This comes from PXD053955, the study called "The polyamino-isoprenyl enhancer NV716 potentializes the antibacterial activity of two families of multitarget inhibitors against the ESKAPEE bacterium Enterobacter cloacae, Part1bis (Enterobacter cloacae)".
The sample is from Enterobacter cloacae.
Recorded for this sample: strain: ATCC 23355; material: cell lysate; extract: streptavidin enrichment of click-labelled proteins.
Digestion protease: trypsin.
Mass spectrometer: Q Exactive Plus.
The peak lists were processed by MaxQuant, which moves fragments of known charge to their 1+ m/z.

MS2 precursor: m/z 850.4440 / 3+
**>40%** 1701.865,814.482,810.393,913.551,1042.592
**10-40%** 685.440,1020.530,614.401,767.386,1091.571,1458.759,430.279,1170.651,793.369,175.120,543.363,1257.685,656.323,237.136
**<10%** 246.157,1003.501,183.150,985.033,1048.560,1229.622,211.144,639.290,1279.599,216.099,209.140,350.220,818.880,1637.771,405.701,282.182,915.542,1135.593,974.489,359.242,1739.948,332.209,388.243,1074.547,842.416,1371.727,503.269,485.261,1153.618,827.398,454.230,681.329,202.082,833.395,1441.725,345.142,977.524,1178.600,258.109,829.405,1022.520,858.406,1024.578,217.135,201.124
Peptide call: HVIC(+57.02)EK(+43.01)PLASNSQEVEAAIALAR
P(correct): 0.90
Lower-ranked matches: none close
Mods: carbamidomethylation on C4 and carbamylation on K6
Formula: C108H181N33O36S
Monoisotopic mass: 2548.3068 Da
Mass error: +1.3 ppm
Intensity explained: 70%
Bond coverage: 20 of 22
Protein match: Gfo/Idh/MocA family oxidoreductase (HWQ14_08135, A0A7H8UCR8)
Residues: 89-111
Order not fixed by the main ion series: H1-V2, C4-E5
Interpreted peaks:
- 175.120: y1
- 183.150: PL-CO internal
- 202.082: SN internal
- 209.140: a2
- 211.144: PL internal
- 216.099: SQ internal
- 237.136: b2
- 246.157: y2
- 258.109: QE internal
- 282.182: PLA internal
- 332.209: b3-H2O
- 345.142: SQE internal
- 350.220: b3
- 359.242: y3
- 405.701: b6(2+)
- 430.279: y4
- 454.230: b7(2+)
- 543.363: y5
- 614.401: y6
- 639.290: b5
- 685.440: y7
- 793.369: b6-NH3
- 810.393: b6
- 814.482: y8
- 913.551: y9
- 1003.501: b8-NH3
- 1020.530: b8
- 1024.578: y10-H2O
- 1042.592: y10
- 1074.547: b9-NH3
- 1091.571: b9
- 1153.618: y11-NH3
- 1170.651: y11
- 1178.600: b10
- 1257.685: y12
- 1371.727: y13
- 1441.725: y14-NH3
- 1458.759: y14
- 1739.948: y17